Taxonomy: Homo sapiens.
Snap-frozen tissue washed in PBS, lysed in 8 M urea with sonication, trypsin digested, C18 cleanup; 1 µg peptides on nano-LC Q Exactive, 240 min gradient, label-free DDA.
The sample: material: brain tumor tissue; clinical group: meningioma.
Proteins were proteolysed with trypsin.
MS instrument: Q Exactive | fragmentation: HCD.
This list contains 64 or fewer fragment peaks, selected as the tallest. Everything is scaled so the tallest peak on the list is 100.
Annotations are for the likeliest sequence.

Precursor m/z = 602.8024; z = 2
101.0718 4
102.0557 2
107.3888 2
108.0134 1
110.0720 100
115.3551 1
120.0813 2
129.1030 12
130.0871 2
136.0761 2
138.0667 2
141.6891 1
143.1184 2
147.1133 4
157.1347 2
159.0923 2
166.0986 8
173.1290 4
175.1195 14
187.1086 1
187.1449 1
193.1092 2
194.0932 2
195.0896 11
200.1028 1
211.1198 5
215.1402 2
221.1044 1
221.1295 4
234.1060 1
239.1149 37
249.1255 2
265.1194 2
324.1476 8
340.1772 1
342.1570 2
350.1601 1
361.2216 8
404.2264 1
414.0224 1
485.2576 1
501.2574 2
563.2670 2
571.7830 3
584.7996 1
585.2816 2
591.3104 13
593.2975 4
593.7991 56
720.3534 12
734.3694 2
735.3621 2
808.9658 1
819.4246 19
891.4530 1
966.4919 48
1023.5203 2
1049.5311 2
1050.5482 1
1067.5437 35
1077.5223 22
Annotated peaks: {"175.1195": "y(1) +R", "361.2216": "y(3) +SV", "591.3104": "y(5) +TE", "720.3534": "y(6) +E", "819.4246": "y(7) +V", "966.4919": "y(8) +F", "1067.5437": "y(9) +T", "239.1149": "b(2) +HT", "485.2576": "b(4) +FV", "1049.5311": "y(9)-H2O", "221.1044": "b(2)-H2O", "211.1198": "a(2)", "593.7991": "parent-H2O++", "187.1086": "internal SV", "221.1295": "internal TF-CO", "249.1255": "internal TF", "102.0557": "immonium E", "110.0720": "immonium H", "120.0813": "immonium F"}
Best match: HTFVETESVR
Probability: 0.99
Chemical formula: C52H81N15O18
Precursor error: +1.5 ppm
Bonds covered: 7 of 9
Source protein: Coatomer subunit delta (ARCN1, P48444)
Residues: 46-55
Order not fixed by the main ion series: T6-E7, S8-V9